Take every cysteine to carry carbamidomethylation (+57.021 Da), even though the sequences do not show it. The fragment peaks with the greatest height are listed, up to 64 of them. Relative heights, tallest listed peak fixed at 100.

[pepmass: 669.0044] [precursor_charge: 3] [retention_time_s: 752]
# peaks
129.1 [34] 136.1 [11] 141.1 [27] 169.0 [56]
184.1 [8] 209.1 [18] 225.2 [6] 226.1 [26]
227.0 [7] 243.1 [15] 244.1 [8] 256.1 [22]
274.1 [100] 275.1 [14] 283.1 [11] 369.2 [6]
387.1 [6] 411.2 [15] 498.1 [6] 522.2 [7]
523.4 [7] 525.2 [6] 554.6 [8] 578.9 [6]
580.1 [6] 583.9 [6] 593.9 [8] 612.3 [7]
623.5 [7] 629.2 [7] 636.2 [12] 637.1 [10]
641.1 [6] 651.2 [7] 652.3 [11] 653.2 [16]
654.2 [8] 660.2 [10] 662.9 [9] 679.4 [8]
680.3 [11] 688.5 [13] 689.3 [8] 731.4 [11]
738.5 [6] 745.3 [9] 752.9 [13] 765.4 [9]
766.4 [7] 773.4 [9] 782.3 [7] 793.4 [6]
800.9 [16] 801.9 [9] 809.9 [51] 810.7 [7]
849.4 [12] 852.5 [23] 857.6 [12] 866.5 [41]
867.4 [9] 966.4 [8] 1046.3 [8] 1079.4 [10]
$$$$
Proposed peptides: {"NKPGQQPEKPAAEENLPAS": "90%"}
Mods: none; Chemical formula: C85H137N25O31; Matched intensity: 41%; Bonds covered: 7 of 18; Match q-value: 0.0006; Precursor neutral mass: 2003.991 Da; Order not fixed by the main ion series: N1-K2, P3-Q5, P7-E13, P17-S19
Fragment matches: 225.2 = b2-H2O | 226.1 = b2-NH3 | 243.1 = b2 | 256.1 = y3-H2O | 274.1 = y3 | 387.1 = y4 | 525.2 = b5 | 612.3 = y6-H2O | 653.2 = b6 | 654.2 = b6 isotope | 679.4 = b13-H2O++ | 688.5 = b13++ | 752.9 = b14++ | 800.9 = b15-H2O++ | 809.9 = b15++ | 857.6 = b16-H2O++ | 866.5 = b16++

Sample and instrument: Species in the dataset: Drosophila melanogaster and Homo sapiens. Recorded for this sample: strain: S2. For digestion, trypsin was used. Acquisition was done on Orbitrap Fusion. Expect fragment mass errors of up to 0.5 m/z.